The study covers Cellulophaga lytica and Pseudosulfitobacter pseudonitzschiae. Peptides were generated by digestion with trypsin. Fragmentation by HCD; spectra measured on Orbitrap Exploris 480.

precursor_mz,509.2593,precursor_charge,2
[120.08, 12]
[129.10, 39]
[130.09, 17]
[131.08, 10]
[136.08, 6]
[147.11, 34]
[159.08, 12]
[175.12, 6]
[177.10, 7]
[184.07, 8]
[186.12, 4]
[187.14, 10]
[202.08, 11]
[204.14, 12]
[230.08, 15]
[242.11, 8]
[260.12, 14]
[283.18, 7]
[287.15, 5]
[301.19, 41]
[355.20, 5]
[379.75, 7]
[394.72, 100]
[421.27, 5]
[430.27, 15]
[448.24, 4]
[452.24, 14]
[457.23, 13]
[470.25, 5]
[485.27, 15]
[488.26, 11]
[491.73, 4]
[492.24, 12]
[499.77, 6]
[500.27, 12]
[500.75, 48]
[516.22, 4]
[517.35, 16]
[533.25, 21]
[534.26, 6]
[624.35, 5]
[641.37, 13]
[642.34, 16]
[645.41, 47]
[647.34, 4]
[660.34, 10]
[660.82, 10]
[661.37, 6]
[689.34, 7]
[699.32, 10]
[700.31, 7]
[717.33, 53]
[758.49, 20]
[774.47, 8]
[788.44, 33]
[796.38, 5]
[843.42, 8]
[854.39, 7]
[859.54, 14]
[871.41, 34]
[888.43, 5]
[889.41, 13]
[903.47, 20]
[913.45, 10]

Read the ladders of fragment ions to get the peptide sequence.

Precursor record: m/z 509.2593 | charge 2+ | neutral mass 1016.504 Da.

y-ion ladder, read starting at the C-terminus, from H2O plus a proton (19.018):
y1 147.11: +128.09 = K
y2 204.14: +57.03 = G
y3 301.19: +97.05 = P
y5 485.27: +184.08 = possibly P + S (order not shown)
y6 641.37: +156.10 = R
y7 788.44: +147.07 = F
y8 903.47: +115.03 = D
Subtract the last y ion from the whole peptide (MH+): 114.04 = N

b ions: N-terminus first, starting mass one proton (1.007):
b2 230.08: +229.07 = possibly D + N (order not shown)
b4 533.25: +303.17 = possibly F + R (order not shown)
b6 717.33: +184.08 = possibly P + S (order not shown)
b8 871.41: +154.08 = possibly G + P (order not shown)
Mass difference, last b ion to MH+ minus H2O: 128.09 = K

Putting the steps together: NDFR[184.08 Da]PGK. This is not a full sequence.

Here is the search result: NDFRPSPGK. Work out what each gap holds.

Gap 184.08 -> PS (184.085)
Calculated mass 1016.504 Da; observed 1016.504 Da.

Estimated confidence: high
Peak annotations: 120.08 is immonium F, 129.10 is y1-18, 130.09 is y1-17, 147.11 is y1, 186.12 is y2-18, 202.08 is a2, 204.14 is y2, 230.08 is b2, 242.11 is int SPG, 283.18 is y3-18, 301.19 is y3, 394.72 is y7^2, 452.24 is y8^2, 485.27 is y5, 488.26 is int FRPS, 500.75 is parent-17^2, 516.22 is b4-17, 533.25 is b4, 624.35 is y6-17, 641.37 is y6, 689.34 is a6, 699.32 is b6-18, 700.31 is b6-17, 717.33 is b6, 788.44 is y7, 796.38 is b7-18, 843.42 is a8, 854.39 is b8-17, 871.41 is b8, 903.47 is y8
Probably mixed in: SATIQTIRK, 2+, precursor 509.31. Ions: 159.08 is b2, 260.12 is b3, 517.35 is y4, 645.41 is y5, 758.49 is y6, 859.54 is y7